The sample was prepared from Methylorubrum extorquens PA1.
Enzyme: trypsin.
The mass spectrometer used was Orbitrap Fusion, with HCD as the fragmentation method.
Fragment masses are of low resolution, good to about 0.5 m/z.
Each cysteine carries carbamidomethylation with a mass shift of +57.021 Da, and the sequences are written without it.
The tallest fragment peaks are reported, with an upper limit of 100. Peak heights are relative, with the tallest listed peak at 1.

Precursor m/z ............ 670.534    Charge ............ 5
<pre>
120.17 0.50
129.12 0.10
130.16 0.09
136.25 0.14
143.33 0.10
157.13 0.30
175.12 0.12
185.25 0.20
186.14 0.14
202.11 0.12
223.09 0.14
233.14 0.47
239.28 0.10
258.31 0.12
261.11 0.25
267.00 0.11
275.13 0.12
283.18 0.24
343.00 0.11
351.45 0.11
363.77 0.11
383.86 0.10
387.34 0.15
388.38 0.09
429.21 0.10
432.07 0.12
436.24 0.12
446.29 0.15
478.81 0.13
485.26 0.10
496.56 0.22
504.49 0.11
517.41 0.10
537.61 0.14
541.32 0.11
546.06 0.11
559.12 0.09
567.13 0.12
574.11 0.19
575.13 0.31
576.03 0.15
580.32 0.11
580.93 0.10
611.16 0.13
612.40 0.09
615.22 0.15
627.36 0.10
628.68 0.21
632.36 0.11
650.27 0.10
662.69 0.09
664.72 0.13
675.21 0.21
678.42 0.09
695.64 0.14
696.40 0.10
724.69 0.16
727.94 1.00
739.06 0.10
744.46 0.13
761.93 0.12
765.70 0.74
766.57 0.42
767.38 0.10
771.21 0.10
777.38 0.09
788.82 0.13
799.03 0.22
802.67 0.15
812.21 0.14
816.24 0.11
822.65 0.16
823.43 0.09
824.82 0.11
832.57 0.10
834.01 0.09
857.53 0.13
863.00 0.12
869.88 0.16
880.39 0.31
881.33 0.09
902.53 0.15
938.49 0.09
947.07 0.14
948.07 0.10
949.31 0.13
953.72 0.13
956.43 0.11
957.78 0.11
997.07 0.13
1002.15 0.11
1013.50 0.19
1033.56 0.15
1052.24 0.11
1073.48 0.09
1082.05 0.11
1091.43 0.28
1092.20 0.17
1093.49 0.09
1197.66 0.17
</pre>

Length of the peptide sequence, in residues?
Residues: 28.

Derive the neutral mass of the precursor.
3347.634 Da, i.e. (m/z − 1.00728) × 5.

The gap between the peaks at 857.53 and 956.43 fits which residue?
For a gap of 98.90, the match is valine (V), with residue mass 99.07.

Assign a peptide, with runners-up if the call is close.
#1 FITMYSNVVLGVEHHAFEEALEHYKEQK [99%]

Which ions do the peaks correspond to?
727.94 y18^3+, 765.70 y19^3+, 120.17 imm(F), 233.14 a2, 880.39 y14^2+, 261.11 b2, 136.25 imm(Y), 857.53 b7, 275.13 y2, 956.43 b8, 832.57 y6, 938.49 b8-H2O

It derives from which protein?
Pyruvate, phosphate dikinase (ppdK, A0A1P8QT29), residues 140 to 167 (shared; other genes: 1).

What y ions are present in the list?
y2, y6, y14, y18 and y19.

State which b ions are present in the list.
b2, b7 and b8.

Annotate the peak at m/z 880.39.
Ion: y14^2+. m/z: 880.39. Corresponds to the last 14 residues (HAFEEALEHYKEQK), charge 2+.